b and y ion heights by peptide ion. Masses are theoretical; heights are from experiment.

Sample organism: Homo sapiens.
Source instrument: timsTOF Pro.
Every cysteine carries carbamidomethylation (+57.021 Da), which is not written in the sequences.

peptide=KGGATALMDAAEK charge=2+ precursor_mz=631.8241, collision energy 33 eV
* 415.230/999 = b5
* 664.297/754 = y6
* 777.381/398 = y7
* 848.418/339 = y8
* 949.466/567 = y9
* 1077.525/728 = y11
* 1116.535/787 = b12
* 1134.546/313 = y12

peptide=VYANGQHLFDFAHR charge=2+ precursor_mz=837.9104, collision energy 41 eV
* 263.139/999 = b2
* 312.178/783 = y2
* 334.176/763 = b3
* 505.241/378 = b5
* 530.283/742 = y4
* 633.299/635 = b6
* 645.310/628 = y5
* 770.358/635 = b7
* 792.379/250 = y6
* 883.442/61 = b8
* 905.463/398 = y7
* 1042.522/520 = y8
* 1145.537/371 = b10
* 1227.602/493 = y10
* 1412.682/257 = y12
* 1500.702/95 = b13

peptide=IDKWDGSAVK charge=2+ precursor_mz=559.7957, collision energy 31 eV
* 317.218/136 = y3
* 357.213/288 = b3
* 404.250/254 = y4
* 461.272/526 = y5
* 543.293/300 = b4
* 576.299/427 = y6
* 658.320/28 = b5
* 715.341/176 = b6
* 762.378/999 = y7
* 802.373/380 = b7
* 873.410/278 = b8
* 890.473/572 = y8
* 972.479/235 = b9
* 1005.500/581 = y9

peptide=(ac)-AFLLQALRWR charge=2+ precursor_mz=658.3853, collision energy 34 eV
* 261.123/870 = b2
* 374.207/999 = b3
* 615.350/704 = b5
* 701.421/285 = y5
* 942.563/839 = y7
* 1055.647/952 = y8

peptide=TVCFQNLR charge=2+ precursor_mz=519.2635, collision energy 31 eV
* 402.246/235 = y3
* 530.305/522 = y4
* 636.281/326 = b5
* 677.373/589 = y5
* 837.404/999 = y6
* 936.472/91 = y7

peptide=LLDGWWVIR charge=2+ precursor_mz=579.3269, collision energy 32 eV
* 288.203/795 = y2
* 573.351/757 = y4
* 585.303/262 = b5
* 759.430/689 = y5
* 816.452/912 = y6
* 931.478/999 = y7
* 1044.562/301 = y8

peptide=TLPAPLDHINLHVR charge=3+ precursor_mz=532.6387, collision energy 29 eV
* 215.139/136 = b2
* 274.187/80 = y2
* 383.229/68 = b4
* 411.246/114 = y3
* 444.762/206 = y7^2
* 502.275/82 = y8^2
* 524.330/48 = y4
* 558.817/120 = y9^2
* 607.344/999 = y10^2
* 638.373/566 = y5
* 642.862/433 = y11^2
* 691.389/190 = y12^2
* 751.457/446 = y6
* 888.516/101 = y7
* 1003.543/150 = y8
* 1116.627/82 = y9
* 1213.680/90 = y10
* 1284.717/43 = y11

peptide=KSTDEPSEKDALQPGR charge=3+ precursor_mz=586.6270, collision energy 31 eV
* 329.193/614 = y3
* 373.172/373 = b7^2
* 457.252/190 = y4
* 501.741/740 = b9^2
* 559.254/562 = b10^2
* 561.251/620 = b5
* 570.336/586 = y5
* 599.315/597 = y11^2
* 641.373/655 = y6
* 651.315/655 = b12^2
* 658.304/207 = b6
* 715.344/689 = b13^2
* 745.336/539 = b7
* 756.400/740 = y7
* 771.873/270 = y14^2
* 815.389/999 = y15^2
* 874.379/482 = b8
* 884.495/362 = y8
* 1100.569/373 = y10
* 1117.501/396 = b10
* 1197.622/316 = y11